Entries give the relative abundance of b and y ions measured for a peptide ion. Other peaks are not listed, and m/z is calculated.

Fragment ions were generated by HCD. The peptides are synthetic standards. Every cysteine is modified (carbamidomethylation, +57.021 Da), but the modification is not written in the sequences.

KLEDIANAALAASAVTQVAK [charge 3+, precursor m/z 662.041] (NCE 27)
(147.113 0.09)[y1] (218.150 0.11)[y2] (242.186 0.01)[b2] (317.218 0.07)[y3] (371.229 0.02)[b3] (392.714 0.08)[b7²⁺] (402.235 0.05)[y8²⁺] (428.232 0.43)[b8²⁺] (437.753 0.03)[y9²⁺] (445.277 0.12)[y4]
(463.751 0.63)[b9²⁺] (473.272 0.03)[y10²⁺] (486.256 0.03)[b4] (520.293 0.64)[b10²⁺] (529.814 0.04)[y11²⁺] (546.325 0.36)[y5] (555.811 0.48)[b11²⁺] (591.330 0.12)[b12²⁺] (599.340 0.06)[b5] (634.846 0.09)[b13²⁺]
(645.393 0.61)[y6] (670.364 0.07)[b14²⁺] (670.377 0.07)[b6] (716.430 0.47)[y7] (770.422 0.04)[b16²⁺] (784.420 0.16)[b7] (803.462 0.91)[y8] (855.457 0.27)[b8] (874.499 0.76)[y9] (883.986 0.02)[b18²⁺]
(926.494 1.00)[b9] (928.510 0.09)[y19²⁺] (945.536 0.51)[y10] (1039.578 0.28)[b10] (1058.620 0.16)[y11] (1110.615 0.13)[b11] (1129.658 0.03)[y12] (1181.652 0.03)[b12]

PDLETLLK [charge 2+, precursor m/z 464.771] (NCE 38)
(147.113 0.94)[y1] (213.087 1.00)[b2] (260.197 0.65)[y2] (326.171 0.70)[b3] (373.281 0.21)[y3] (455.214 0.23)[b4] (474.329 0.28)[y4] (556.261 0.19)[b5] (603.371 0.17)[y5] (716.455 0.26)[y6]
(831.482 0.45)[y7]

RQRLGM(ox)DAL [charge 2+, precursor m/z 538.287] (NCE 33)
(132.102 0.09)[y1] (203.139 0.06)[y2] (277.680 0.02)[b4²⁺] (285.167 0.03)[b2] (306.190 0.02)[b5²⁺] (318.166 0.01)[y3] (379.708 0.02)[b6²⁺] (437.222 1.00)[b7²⁺] (472.740 0.08)[b8²⁺] (611.374 0.01)[b5]
(635.307 0.01)[y6] (791.408 0.01)[y7] (919.467 0.03)[y8]

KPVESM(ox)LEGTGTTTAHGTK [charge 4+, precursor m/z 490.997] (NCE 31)
(147.113 0.14)[y1] (221.624 0.03)[y4²⁺] (226.155 0.04)[b2] (248.160 0.06)[y2] (305.182 0.27)[y3] (307.666 0.05)[y6²⁺] (325.223 0.08)[b3] (344.670 0.22)[b6²⁺] (358.190 0.12)[y7²⁺] (401.212 0.05)[b7²⁺]
(408.714 0.16)[y8²⁺] (425.218 0.06)[y13³⁺] (437.225 0.44)[y9²⁺] (442.241 0.23)[y4] (454.266 0.12)[b4] (465.734 0.09)[b8²⁺] (487.749 0.27)[y10²⁺] (513.278 0.22)[y5] (516.259 0.89)[y11²⁺] (541.298 0.40)[b5]
(544.768 0.04)[b10²⁺] (580.781 0.30)[y12²⁺] (614.326 0.37)[y6] (637.323 0.14)[y13²⁺] (688.333 1.00)[b6] (715.373 0.45)[y7] (801.417 0.44)[b7] (816.421 0.13)[y8] (873.442 0.33)[y9] (930.460 0.04)[b8]
(1031.512 0.08)[y11]

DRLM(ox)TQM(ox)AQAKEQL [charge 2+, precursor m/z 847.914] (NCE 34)
(132.102 0.09)[y1] (260.160 0.41)[y2] (272.135 0.18)[b2] (385.219 0.14)[b3] (389.203 0.11)[y3] (454.702 0.57)[b7²⁺] (490.220 0.24)[b8²⁺] (517.298 0.82)[y4] (532.255 0.35)[b4] (554.250 0.14)[b9²⁺]
(588.335 0.44)[y5] (589.768 0.17)[b10²⁺] (633.302 0.14)[b5] (653.816 0.04)[b11²⁺] (716.394 0.09)[y6] (718.337 1.00)[b12²⁺] (761.361 0.54)[b6] (782.366 0.28)[b13²⁺] (787.431 0.10)[y7] (790.400 0.07)[y13²⁺]
(908.396 0.32)[b7] (934.466 0.05)[y8] (1107.492 0.50)[b9] (1178.529 0.58)[b10]

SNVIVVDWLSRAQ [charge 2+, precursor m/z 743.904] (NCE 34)
(147.076 0.07)[y1] (202.082 0.98)[b2] (218.114 0.06)[y2] (301.151 1.00)[b3] (374.215 0.09)[y3] (380.709 0.01)[y6²⁺] (414.235 0.28)[b4] (461.247 0.21)[y4] (513.303 0.11)[b5] (574.331 0.15)[y5]
(612.372 0.02)[b6] (727.398 0.01)[b7] (760.410 0.45)[y6] (875.437 0.39)[y7] (913.478 0.01)[b8] (974.505 0.54)[y8] (1073.574 0.57)[y9] (1186.658 0.28)[y10] (1269.695 0.05)[b11] (1285.726 0.03)[y11]
(1340.732 0.02)[b12]

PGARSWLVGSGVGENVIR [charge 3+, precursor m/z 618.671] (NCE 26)
(155.081 0.01)[b2] (175.119 0.07)[y1] (226.119 0.01)[b3] (288.203 0.06)[y2] (328.169 0.05)[b6²⁺] (344.193 0.02)[y6²⁺] (382.220 0.01)[b4] (384.711 0.40)[b7²⁺] (387.271 0.02)[y3] (393.727 0.09)[y7²⁺]
(422.238 0.05)[y8²⁺] (434.245 0.36)[b8²⁺] (462.756 0.16)[b9²⁺] (465.754 0.07)[y9²⁺] (469.252 0.01)[b5] (494.265 0.08)[y10²⁺] (501.314 0.11)[y4] (506.272 0.13)[b10²⁺] (534.783 0.37)[b11²⁺] (543.799 0.06)[y11²⁺]
(584.317 0.18)[b12²⁺] (630.357 0.12)[y5] (655.331 0.07)[b6] (677.349 0.03)[b14²⁺] (687.378 1.00)[y6] (734.371 0.03)[b15²⁺] (736.896 0.01)[y14²⁺] (768.415 0.38)[b7] (783.905 0.03)[b16²⁺] (786.447 0.13)[y7]
(840.447 0.01)[b17²⁺] (843.468 0.22)[y8] (850.466 0.01)[y16²⁺] (867.484 0.20)[b8] (878.976 0.04)[y17²⁺] (924.505 0.08)[b9] (930.500 0.12)[y9] (987.522 0.40)[y10] (1011.537 0.03)[b10] (1068.558 0.13)[b11]
(1086.590 0.06)[y11] (1167.627 0.01)[b12]

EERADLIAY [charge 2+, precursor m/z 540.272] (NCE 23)
(182.081 0.54)[y1] (253.118 0.65)[y2] (357.674 0.04)[b6²⁺] (366.202 0.02)[y3] (414.217 0.13)[b7²⁺] (449.735 0.12)[b8²⁺] (601.258 0.03)[b5] (714.342 0.26)[b6] (827.426 1.00)[b7] (898.463 0.59)[b8]

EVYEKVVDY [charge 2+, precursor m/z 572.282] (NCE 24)
(182.081 0.67)[y1] (229.118 0.33)[b2] (297.108 0.89)[y2] (392.182 0.03)[b3] (396.177 0.08)[y3] (458.227 0.43)[y7²⁺] (481.745 0.01)[b8²⁺] (495.245 0.02)[y4] (507.761 0.03)[y8²⁺] (521.224 0.02)[b4]
(623.340 0.29)[y5] (649.319 0.01)[b5] (748.388 0.10)[b6] (752.383 0.35)[y6] (847.456 0.22)[b7] (915.446 1.00)[y7] (962.483 0.19)[b8] (1014.514 0.02)[y8]

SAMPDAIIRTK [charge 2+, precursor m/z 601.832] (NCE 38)
(147.113 0.14)[y1] (159.076 0.27)[b2] (248.160 0.23)[y2] (290.117 0.02)[b3] (404.262 0.09)[y3] (408.751 0.02)[y7²⁺] (457.277 0.30)[y8²⁺] (517.346 0.28)[y4] (522.797 0.01)[y9²⁺] (630.430 0.20)[y5]
(701.467 0.81)[y6] (816.494 0.60)[y7] (913.547 1.00)[y8] (1044.587 0.05)[y9]